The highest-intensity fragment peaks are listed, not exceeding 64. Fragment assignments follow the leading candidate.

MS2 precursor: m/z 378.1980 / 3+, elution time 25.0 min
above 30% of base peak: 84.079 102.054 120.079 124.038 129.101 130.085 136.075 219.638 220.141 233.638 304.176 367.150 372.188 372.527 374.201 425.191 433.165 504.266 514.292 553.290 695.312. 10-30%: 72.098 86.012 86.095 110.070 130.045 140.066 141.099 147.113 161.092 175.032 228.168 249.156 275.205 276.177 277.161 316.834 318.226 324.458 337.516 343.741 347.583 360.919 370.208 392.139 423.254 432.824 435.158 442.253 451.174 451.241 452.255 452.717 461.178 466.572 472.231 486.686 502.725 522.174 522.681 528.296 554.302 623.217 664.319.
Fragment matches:
84.08 immonium K-NH3
102.05 immonium E
129.10 y1-H2O
130.09 y1-NH3
219.64 y3²⁺
120.08 immonium F
695.31 b5
553.29 y4
372.53 prec-NH3³⁺
304.18 b2
372.19 prec-H2O³⁺
136.08 immonium Y
275.21 y2
451.24 b3
147.11 y1
276.18 a2
664.32 y5-H2O
423.25 a3
Possible identities: {"RFFEDYKK": "very high, 99%"}
PTMs: none
Molecular formula: C54H77N13O14
Theoretical neutral mass: 1131.5713 Da
Cleavages seen: 6 of 7
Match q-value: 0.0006
Precursor neutral mass: 1131.572 Da
Residues the ladder does not order: R1-F2

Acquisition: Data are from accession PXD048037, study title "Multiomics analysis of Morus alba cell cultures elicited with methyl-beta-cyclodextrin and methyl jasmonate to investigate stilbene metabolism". Taxonomy: Morus alba. Conditions of this sample: material: suspension culture cells; extract: total protein, phenol extraction, tryptic digest. The protein sample was treated with trypsin for digestion. Fragmentation: CID; instrument: 6550 iFunnel Q-TOF LC/MS.